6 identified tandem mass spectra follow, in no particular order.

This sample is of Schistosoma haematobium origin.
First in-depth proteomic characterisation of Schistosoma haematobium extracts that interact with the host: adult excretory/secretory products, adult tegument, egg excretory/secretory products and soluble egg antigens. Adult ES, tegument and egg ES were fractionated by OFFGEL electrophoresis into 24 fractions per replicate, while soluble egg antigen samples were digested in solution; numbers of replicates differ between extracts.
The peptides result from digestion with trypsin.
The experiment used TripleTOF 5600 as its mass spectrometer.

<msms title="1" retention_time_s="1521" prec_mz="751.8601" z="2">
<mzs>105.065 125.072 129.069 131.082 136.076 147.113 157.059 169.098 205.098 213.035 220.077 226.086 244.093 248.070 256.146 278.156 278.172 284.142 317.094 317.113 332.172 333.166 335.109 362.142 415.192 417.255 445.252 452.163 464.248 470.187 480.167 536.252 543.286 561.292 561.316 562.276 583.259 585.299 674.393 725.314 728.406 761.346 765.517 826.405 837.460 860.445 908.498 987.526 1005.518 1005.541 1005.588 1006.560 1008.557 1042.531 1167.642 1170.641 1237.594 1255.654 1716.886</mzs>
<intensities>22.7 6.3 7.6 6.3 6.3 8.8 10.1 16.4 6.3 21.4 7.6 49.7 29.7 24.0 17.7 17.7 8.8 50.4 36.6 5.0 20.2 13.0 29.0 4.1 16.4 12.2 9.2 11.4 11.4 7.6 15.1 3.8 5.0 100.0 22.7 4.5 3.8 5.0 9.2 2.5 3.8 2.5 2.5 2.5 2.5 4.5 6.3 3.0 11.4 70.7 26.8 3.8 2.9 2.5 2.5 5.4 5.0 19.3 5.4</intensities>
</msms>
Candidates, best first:
1. SC(cam)SYPAYIPWMK (99%)
Intensity explained: 43% | Bond coverage: 10 of 11
Labelled peaks: 136.08 = immonium Y, 147.11 = y1, 220.08 = a2, 248.07 = b2, 278.16 = y2, 317.09 = b3-H2O, 332.17 = internal YPA, 335.11 = b3, 415.19 = internal PWM, 445.25 = internal PAYI, 464.25 = y3, 480.17 = b4-H2O, 543.29 = y4-H2O, 561.29 = y4, 674.39 = y5, 837.46 = y6, 908.50 = y7, 1005.52 = y8, 1237.59 = y10-H2O, 1255.65 = y10

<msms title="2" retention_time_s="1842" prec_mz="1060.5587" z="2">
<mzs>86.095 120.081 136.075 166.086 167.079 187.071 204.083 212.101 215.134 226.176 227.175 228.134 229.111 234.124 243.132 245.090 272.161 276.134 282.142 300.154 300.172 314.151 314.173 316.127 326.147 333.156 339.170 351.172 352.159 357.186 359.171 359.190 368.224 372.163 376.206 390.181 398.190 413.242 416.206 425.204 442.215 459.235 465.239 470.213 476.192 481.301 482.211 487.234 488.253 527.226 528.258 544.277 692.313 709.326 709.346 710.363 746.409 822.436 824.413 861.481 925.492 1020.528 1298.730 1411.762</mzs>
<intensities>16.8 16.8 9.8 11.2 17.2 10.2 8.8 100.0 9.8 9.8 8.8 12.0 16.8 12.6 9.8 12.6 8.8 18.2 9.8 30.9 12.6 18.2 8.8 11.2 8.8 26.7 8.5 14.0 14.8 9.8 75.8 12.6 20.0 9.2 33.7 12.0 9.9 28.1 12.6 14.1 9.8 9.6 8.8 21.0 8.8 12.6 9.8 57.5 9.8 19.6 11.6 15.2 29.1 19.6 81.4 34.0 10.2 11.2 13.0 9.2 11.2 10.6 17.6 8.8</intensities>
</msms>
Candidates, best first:
1. LGELLNNSTLQDIPNFQGF (90%)
Intensity explained: 22% | Bond coverage: 6 of 18
Labelled peaks: 86.10 = immonium L/I, 120.08 = immonium F, 166.09 = y1, 272.16 = a3, 282.14 = b3-H2O, 300.15 = b3, 333.16 = y3-H2O, 351.17 = y3, 413.24 = b4, 692.31 = y6-NH3, 709.33 = y6, 822.44 = y7, 824.41 = b8-NH3, 925.49 = b9-NH3, 1411.76 = b13

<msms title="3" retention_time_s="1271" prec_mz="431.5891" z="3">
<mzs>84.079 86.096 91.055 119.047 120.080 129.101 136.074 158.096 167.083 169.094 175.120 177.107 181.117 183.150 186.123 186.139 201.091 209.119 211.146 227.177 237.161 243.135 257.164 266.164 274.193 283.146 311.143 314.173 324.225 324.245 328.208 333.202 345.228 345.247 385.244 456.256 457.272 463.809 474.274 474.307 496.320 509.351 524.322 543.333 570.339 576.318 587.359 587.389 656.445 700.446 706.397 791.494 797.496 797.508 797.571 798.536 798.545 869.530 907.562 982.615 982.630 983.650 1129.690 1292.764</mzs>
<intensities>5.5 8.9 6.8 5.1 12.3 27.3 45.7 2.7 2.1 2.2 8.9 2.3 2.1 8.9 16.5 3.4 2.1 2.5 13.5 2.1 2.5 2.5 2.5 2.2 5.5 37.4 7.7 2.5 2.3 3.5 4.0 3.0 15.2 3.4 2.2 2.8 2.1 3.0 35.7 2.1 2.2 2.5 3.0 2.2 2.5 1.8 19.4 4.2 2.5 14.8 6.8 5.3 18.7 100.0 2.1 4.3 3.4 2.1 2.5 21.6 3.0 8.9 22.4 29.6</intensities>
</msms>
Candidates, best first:
1. YFGKPLIEAVR (99%)
Intensity explained: 63% | Bond coverage: 9 of 10
Labelled peaks: 84.08 = immonium K-NH3, 86.10 = immonium L/I, 120.08 = immonium F, 136.07 = immonium Y, 158.10 = y1-NH3, 175.12 = y1, 183.15 = internal PL-CO, 186.12 = internal GK, 201.09 = internal EA, 211.15 = internal PL, 227.18 = internal LI, 243.14 = internal IE, 257.16 = y2-NH3, 274.19 = y2, 283.15 = a2, 311.14 = b2, 314.17 = internal IEA, 328.21 = y3-NH3, 333.20 = internal FGK, 345.23 = y3, 456.26 = y4-H2O, 474.27 = y4, 524.32 = internal PLIEA, 570.34 = y5-NH3, 587.36 = y5, 700.45 = y6, 706.40 = b6, 797.50 = y7, 982.62 = y9, 1129.69 = y10, 1292.76 = prec

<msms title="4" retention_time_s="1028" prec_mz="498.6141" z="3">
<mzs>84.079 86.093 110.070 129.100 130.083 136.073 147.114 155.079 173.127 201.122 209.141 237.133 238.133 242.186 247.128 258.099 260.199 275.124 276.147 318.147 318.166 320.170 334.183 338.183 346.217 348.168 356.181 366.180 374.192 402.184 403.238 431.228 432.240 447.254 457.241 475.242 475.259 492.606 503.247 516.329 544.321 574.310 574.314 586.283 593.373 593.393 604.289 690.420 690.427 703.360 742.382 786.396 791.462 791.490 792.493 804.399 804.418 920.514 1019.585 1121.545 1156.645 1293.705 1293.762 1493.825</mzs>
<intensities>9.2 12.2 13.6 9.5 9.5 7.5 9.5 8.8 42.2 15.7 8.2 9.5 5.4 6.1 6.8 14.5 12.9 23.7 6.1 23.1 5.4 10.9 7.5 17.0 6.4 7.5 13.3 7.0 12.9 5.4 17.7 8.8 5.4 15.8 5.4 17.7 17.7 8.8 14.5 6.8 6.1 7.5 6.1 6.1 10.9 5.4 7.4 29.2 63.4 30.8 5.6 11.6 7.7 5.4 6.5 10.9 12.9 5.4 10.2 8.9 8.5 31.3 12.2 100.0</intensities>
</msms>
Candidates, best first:
1. TVHHVETPGYILK (99%)
Intensity explained: 66% | Bond coverage: 10 of 12
Labelled peaks: 84.08 = immonium K-NH3, 110.07 = immonium H, 129.10 = y1-H2O, 130.08 = y1-NH3, 136.07 = immonium Y, 147.11 = y1, 173.13 = a2, 201.12 = b2, 238.13 = b4++, 242.19 = y2-H2O, 260.20 = y2, 318.15 = internal PGY, 320.17 = b3-H2O, 334.18 = internal GYI, 338.18 = b3, 348.17 = internal HVE-H2O, 366.18 = internal HVE, 374.19 = internal VHH, 431.23 = internal PGYI, 447.25 = a4, 457.24 = b4-H2O, 475.24 = b4, 492.61 = prec-H2O+++, 503.25 = internal HHVE, 544.32 = internal PGYIL, 574.31 = b5, 593.37 = y5, 690.42 = y6, 703.36 = b6, 786.40 = b7-H2O, 791.46 = y7, 804.40 = b7, 920.51 = y8, 1019.59 = y9, 1121.55 = b10, 1156.65 = y10, 1293.71 = y11, 1493.83 = prec

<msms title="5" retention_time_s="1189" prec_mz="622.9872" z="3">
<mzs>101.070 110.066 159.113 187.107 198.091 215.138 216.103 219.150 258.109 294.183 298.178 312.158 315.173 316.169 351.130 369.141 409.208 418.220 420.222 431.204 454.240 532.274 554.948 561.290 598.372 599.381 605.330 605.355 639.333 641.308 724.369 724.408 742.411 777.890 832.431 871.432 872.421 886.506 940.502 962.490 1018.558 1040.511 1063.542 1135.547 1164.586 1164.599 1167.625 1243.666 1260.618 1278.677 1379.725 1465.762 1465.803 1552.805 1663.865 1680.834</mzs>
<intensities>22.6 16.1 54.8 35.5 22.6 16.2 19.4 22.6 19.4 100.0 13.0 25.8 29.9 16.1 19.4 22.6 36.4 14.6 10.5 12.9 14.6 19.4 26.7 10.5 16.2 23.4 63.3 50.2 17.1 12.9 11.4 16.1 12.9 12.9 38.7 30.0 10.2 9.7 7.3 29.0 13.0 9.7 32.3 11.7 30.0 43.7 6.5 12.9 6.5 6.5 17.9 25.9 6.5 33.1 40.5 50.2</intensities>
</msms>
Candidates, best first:
1. SVQSSTITTGYHPVDFK (99%)
Intensity explained: 59% | Bond coverage: 11 of 16
Labelled peaks: 101.07 = immonium Q, 159.11 = a2, 187.11 = b2, 198.09 = internal QS-H2O, 215.14 = internal TI, 216.10 = internal QS, 294.18 = y2, 312.16 = internal PVD, 315.17 = b3, 409.21 = y3, 532.27 = y9++, 605.33 = y5, 639.33 = y11++, 724.37 = y6-H2O, 742.41 = y6, 832.43 = y15-NH3++, 962.49 = b10, 1063.54 = y9, 1164.59 = y10, 1260.62 = y11-NH3, 1465.76 = y13, 1552.81 = y14, 1663.87 = y15-NH3, 1680.83 = y15

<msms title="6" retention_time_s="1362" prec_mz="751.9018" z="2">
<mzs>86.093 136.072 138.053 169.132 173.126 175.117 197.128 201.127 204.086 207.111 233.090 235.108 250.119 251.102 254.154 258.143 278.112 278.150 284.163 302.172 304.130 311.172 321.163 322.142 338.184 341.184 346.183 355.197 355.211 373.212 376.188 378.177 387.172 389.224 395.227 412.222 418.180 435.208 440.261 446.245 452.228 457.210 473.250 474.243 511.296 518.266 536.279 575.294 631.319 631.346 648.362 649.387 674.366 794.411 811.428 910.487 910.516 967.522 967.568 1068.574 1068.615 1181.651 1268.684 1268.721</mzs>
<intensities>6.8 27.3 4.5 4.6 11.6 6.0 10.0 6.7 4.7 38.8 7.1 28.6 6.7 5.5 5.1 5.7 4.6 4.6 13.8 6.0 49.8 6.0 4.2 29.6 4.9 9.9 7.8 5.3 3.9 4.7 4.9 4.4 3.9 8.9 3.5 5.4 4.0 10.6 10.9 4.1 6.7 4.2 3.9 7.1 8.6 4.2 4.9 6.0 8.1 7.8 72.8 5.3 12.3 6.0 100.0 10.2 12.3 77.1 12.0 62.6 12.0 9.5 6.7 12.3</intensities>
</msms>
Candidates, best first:
1. AYSLTGVYPVNYR (99%)
Intensity explained: 73% | Bond coverage: 10 of 12
Labelled peaks: 169.13 = internal PV-CO, 175.12 = y1, 197.13 = internal PV, 201.13 = internal SL, 207.11 = a2, 233.09 = internal YS-H2O, 235.11 = b2, 250.12 = internal NY-CO, 251.10 = internal YS, 278.11 = internal NY, 284.16 = internal SLT-H2O, 302.17 = internal SLT, 304.13 = b3-H2O, 311.17 = internal PVN, 321.16 = y2-NH3, 322.14 = b3, 338.18 = y2, 435.21 = b4, 452.23 = y3, 474.24 = internal YPVN, 518.27 = b5-H2O, 536.28 = b5, 575.29 = b6-H2O, 631.32 = y5-NH3, 648.36 = y5, 674.37 = b7-H2O, 794.41 = y6-NH3, 811.43 = y6, 910.49 = y7, 967.52 = y8, 1068.57 = y9, 1181.65 = y10, 1268.68 = y11